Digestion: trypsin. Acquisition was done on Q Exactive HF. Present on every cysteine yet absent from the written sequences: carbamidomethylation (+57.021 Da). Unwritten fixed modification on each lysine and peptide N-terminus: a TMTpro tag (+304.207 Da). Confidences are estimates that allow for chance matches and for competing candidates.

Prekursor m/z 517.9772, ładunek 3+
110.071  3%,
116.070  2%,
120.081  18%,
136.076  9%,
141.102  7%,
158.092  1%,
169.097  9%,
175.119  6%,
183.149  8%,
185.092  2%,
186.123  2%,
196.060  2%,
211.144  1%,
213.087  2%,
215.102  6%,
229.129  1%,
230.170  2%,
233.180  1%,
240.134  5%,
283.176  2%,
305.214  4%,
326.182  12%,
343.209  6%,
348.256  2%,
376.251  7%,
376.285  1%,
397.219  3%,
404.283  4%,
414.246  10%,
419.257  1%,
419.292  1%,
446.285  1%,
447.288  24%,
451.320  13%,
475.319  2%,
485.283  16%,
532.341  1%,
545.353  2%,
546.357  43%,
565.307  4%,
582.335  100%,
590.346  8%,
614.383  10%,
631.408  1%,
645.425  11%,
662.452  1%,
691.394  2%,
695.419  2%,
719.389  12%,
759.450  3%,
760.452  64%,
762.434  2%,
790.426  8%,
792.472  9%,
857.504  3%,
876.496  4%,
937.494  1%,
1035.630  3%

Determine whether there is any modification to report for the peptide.
No, none to report.

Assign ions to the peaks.
- y1 +R, 175.119
- y3 +PA, 343.209
- y4 +A, 414.246
- y5 +A, 485.283
- y6 +P, 582.335
- y7 +I, 695.419
- y8 +P, 792.472
- b1 +A, 376.251
- b2 +A, 447.288
- b3 +V, 546.357
- b4 +V, 645.425
- b5 +D, 760.452
- b6 +P, 857.504
- y1-NH3, 158.092
- y2-NH3, 229.129
- y3-NH3, 326.182
- y4-NH3, 397.219
- y6-NH3, 565.307
- a1, 348.256
- a2, 419.292
- internal PA-CO, 141.102
- internal PA, 169.097
- internal PI-CO, 183.149
- internal DP-CO, 185.092
- internal PI, 211.144
- internal DP, 213.087
- internal VD, 215.102
- internal PAA, 240.134
- cleaved tag, 305.214

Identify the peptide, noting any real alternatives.
AAVVDPIPAAPAR [very strong, 99%]

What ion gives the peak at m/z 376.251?
Assignment for m/z 376.251: b1, i.e. the first residue (A), charge 1+.

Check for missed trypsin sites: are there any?
None were missed.

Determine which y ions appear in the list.
y1, y3, y4, y5, y6, y7 and y8.

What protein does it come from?
Alpha-tubulin N-acetyltransferase 1 (Atat1, Q6MG11), residues 209 to 221.